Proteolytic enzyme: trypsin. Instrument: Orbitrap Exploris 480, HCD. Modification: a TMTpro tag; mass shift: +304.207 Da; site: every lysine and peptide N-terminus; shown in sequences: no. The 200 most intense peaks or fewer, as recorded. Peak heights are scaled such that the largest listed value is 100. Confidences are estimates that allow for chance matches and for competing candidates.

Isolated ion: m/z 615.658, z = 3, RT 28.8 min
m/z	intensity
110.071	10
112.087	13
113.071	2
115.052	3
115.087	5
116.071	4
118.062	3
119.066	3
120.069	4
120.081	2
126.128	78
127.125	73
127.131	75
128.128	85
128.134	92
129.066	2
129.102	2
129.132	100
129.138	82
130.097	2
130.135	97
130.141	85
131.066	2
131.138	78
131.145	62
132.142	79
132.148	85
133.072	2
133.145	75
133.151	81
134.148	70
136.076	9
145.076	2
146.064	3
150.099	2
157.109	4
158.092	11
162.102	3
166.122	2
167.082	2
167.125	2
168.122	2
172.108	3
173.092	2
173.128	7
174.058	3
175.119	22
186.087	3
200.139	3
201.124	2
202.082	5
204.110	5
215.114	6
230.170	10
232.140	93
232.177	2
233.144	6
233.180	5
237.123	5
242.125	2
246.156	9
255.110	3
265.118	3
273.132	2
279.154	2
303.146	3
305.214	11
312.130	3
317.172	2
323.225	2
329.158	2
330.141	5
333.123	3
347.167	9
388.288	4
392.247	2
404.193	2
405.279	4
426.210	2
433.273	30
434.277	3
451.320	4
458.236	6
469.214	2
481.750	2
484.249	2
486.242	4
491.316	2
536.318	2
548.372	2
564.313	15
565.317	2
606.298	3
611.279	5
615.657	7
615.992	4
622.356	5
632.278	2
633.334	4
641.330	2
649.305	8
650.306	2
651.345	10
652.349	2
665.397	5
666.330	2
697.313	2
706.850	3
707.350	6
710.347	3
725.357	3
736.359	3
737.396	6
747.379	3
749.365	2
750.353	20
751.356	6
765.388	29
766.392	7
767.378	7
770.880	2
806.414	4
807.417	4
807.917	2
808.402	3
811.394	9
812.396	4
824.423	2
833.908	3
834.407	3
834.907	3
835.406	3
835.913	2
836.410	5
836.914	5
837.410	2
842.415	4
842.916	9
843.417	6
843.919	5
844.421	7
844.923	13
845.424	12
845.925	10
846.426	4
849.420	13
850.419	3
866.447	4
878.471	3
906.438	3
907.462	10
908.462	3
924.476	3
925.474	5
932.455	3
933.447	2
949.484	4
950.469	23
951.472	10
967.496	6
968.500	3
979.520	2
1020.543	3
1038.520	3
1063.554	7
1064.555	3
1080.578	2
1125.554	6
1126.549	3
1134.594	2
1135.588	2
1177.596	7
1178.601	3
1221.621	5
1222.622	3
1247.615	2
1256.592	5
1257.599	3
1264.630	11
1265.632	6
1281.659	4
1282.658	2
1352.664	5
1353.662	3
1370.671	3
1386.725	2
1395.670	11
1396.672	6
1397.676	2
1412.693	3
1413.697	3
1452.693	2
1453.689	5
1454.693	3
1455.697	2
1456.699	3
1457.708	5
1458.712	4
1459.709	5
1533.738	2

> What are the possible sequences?
QMSNITVTYRDGR
Match confidence: near certain, 99%
Alternative assignments: none in contention

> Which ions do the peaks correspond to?
reporter ion 129.132; reporter ion 130.135; y2 232.140; reporter ion 128.134; reporter ion 132.148; reporter ion 130.141; reporter ion 128.128; reporter ion 129.138; reporter ion 133.151; reporter ion 132.142; reporter ion 131.138; reporter ion 126.128; reporter ion 127.131; reporter ion 133.145; reporter ion 127.125; reporter ion 134.148; reporter ion 131.145; b1 433.273; b4 765.388; y8-NH3 950.469; y1 175.119; y6-NH3 750.353; b2 564.313; y7-NH3 849.420; imm(R-NH3) 112.087; whole tag 305.214; y12-NH3 1395.670; y11-NH3 1264.630; y1-NH3 158.092; b3 651.345; y8-NH3 M+1 951.472; y3 347.167; imm(Y) 136.076; y5-NH3 649.305; y10-NH3 1177.596; y6 767.378; precursor+++ 615.657; TV-CO internal 173.128; y9-NH3 1063.554; b4 M+1 766.392; y12-NH3 M+1 1396.672; y2 M+1 233.144; y6-NH3 M+1 751.356; y8 967.496; y11-NH3 M+1 1265.632; y2-NH3 215.114; a4 737.396; SN internal 202.082; TY-CO internal 237.123; y3-NH3 330.141; y11 1281.659; y7 866.447; b3-H2O 633.334; y8-H2O 949.484; b11++ 807.417; precursor+++ M+1 615.992; a1 405.279; y4-NH3 486.242; y1-H2O 157.109; y10-NH3 M+1 1178.601; y12++ 706.850; b1 M+1 434.277; b4-H2O 747.379; MSN internal 333.123; b5 878.471; y7-NH3 M+1 850.419; y8 M+1 968.500; y12 1412.693; y12 M+1 1413.697; y9-NH3 M+1 1064.555; TY internal 265.118; b2 M+1 565.317; y6-H2O 749.365; TV internal 201.124; y11 M+1 1282.658; y3-H2O 329.158; b11++ M+1 807.917; y11++ 641.330; b6 979.520; y9 1080.578; y12-NH3 M+2 1397.676; a2 536.318; b3 M+1 652.349; y5-NH3 M+1 650.306; y8++ 484.249; y5 666.330

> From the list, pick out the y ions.
y1, y2, y3, y5, y6, y7, y8, y9, y11 and y12.

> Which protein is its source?
Small nuclear ribonucleoprotein Sm D3 (SNRPD3, P62318), residues 42 to 54.